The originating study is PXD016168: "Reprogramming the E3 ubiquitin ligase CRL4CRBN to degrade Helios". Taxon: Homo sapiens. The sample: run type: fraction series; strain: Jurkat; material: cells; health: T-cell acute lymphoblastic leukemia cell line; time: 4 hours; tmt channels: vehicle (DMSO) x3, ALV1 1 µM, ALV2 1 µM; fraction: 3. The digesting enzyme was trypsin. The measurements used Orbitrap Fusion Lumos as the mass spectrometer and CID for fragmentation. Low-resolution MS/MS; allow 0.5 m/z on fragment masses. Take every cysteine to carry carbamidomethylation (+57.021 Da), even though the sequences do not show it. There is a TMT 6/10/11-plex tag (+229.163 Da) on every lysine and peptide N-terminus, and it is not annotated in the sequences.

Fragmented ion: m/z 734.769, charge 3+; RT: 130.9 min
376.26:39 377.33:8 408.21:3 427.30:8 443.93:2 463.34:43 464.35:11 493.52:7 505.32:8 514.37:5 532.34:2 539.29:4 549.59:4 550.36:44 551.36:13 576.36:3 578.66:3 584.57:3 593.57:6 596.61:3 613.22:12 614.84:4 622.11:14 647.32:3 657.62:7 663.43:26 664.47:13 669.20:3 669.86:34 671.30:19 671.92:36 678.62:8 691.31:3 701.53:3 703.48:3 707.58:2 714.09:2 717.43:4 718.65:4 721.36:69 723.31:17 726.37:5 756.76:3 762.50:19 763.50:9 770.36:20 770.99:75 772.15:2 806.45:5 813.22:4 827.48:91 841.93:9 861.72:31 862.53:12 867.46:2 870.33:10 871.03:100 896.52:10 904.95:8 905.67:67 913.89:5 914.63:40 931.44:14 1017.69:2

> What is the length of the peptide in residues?
17 amino acid residues.

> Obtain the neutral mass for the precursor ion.
Neutral mass = 3 × (m/z − 1.00728) = 2201.285 Da.

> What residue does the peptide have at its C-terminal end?
It is lysine (K).

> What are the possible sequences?
VYHAGEVLSGVVVISSK
Confidence: 0.99

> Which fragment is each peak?
376.26 (y1), 463.34 (y2), 550.36 (y3), 663.43 (y4), 762.50 (y5), 861.72 (y6), 1017.69 (y8), 723.31 (y12^2), 622.11 (b10^2), 671.30 (b11^2), 721.36 (b12^2), 770.36 (b13^2), 827.48 (b14^2), 870.33 (b15^2), 532.34 (y3-H2O), 904.95 (b16-H2O^2), 377.33 (y1 iso1), 551.36 (y3 iso1), 664.47 (y4 iso1), 763.50 (y5 iso1), 862.53 (y6 iso1)

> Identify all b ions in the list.
b10, b11, b12, b13, b14 and b15.